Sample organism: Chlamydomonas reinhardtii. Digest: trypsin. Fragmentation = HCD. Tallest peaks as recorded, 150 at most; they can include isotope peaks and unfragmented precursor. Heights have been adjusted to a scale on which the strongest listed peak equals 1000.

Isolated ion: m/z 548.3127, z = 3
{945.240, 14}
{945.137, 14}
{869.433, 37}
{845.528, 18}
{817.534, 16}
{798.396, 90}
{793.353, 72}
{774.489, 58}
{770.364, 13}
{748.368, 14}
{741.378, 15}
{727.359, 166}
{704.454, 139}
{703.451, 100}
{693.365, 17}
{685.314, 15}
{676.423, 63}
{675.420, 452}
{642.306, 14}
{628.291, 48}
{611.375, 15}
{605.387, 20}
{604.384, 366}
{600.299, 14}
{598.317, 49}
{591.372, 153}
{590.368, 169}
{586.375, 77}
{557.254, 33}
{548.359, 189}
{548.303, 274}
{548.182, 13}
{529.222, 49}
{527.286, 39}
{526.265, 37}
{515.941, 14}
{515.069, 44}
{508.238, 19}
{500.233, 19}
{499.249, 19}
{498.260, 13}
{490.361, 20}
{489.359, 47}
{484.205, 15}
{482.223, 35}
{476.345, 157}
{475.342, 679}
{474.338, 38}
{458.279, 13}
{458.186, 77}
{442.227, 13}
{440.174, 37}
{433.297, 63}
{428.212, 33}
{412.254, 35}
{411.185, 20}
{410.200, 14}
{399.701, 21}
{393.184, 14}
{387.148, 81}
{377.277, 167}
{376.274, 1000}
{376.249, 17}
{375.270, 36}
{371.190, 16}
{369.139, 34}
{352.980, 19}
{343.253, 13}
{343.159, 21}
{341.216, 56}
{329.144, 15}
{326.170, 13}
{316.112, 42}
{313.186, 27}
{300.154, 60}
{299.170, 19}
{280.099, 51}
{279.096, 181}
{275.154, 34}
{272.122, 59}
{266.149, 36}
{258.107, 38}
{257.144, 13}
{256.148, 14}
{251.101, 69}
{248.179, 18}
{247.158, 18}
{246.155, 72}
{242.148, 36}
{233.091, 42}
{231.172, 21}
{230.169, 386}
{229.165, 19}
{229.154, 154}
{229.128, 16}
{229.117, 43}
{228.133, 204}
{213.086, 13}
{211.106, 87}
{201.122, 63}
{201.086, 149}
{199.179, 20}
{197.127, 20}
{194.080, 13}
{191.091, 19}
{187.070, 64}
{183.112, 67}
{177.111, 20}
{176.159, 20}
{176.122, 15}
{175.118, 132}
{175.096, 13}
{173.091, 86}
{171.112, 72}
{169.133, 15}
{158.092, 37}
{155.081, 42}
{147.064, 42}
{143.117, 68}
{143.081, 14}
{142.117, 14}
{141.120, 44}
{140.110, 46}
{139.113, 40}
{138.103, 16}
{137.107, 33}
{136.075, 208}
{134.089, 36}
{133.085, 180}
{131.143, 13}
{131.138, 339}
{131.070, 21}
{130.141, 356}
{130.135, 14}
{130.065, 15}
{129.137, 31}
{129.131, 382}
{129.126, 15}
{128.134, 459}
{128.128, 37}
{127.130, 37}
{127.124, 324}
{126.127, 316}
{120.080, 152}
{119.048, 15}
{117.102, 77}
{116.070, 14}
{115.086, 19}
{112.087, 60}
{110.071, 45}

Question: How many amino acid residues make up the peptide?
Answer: Number of residues: 14.

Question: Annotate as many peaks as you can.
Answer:
m/z 376.274: y1
m/z 475.342: y2
m/z 128.134: tag reporter
m/z 675.420: y4
m/z 230.169: cleaved tag
m/z 129.131: tag reporter
m/z 604.384: y3
m/z 130.141: tag reporter
m/z 131.138: tag reporter
m/z 127.124: tag reporter
m/z 126.127: tag reporter
m/z 228.133: b2
m/z 377.277: y1 isotope
m/z 727.359: b7
m/z 476.345: y2 isotope
m/z 201.086: internal AE
m/z 798.396: b8
m/z 211.106: b2-NH3
m/z 173.091: internal AE-CO
m/z 387.148: internal ADAE
m/z 586.375: y3-H2O
m/z 171.112: internal AV
m/z 143.117: internal AV-CO
m/z 187.070: internal AD
m/z 201.122: internal EV-CO
m/z 676.423: y4 isotope
m/z 300.154: internal IAD
m/z 272.122: internal AEA
m/z 774.489: y5
m/z 341.216: b3
m/z 598.317: b6
m/z 229.117: internal EV
m/z 316.112: internal DAE
m/z 258.107: internal ADA
m/z 869.433: b9
m/z 127.130: tag reporter
m/z 128.128: tag reporter
m/z 242.148: internal QI
m/z 412.254: b4
m/z 428.212: internal QIAD
m/z 129.137: tag reporter
m/z 313.186: internal QIA
m/z 231.172: cleaved tag isotope
m/z 343.159: internal AEAA
m/z 605.387: y3 isotope
m/z 115.086: internal AA-CO
m/z 845.528: y6
m/z 371.190: internal IADA
m/z 129.126: tag reporter
m/z 130.135: tag reporter
m/z 143.081: internal AA
m/z 131.143: tag reporter

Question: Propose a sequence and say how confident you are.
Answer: VQIADAEAAVAEVK[+229.1629]
Reliability: 99%

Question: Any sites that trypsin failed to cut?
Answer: No site was missed.